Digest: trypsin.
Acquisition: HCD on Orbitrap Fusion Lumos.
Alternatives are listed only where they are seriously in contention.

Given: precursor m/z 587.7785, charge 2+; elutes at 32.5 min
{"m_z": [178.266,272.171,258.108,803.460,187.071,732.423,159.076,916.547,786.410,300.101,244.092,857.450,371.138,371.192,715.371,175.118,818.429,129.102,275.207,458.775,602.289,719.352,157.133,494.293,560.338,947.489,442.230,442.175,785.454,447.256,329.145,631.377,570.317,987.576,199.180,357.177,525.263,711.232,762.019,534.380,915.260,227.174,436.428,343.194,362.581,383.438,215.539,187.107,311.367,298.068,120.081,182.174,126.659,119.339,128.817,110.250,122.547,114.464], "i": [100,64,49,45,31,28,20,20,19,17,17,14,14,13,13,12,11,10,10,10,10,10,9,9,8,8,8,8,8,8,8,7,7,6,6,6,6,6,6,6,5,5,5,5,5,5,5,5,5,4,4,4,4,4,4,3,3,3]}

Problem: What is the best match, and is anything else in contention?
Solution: EGMAALQSDPR
Confidence: near certain, 99%

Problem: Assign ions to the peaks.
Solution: 175.118 is y1, 272.171 is y2, 602.289 is y5, 715.371 is y6, 786.410 is y7, 857.450 is y8, 187.071 is b2, 300.101 is b3-H2O, 371.138 is b4-H2O, 442.175 is b5-H2O, 159.076 is a2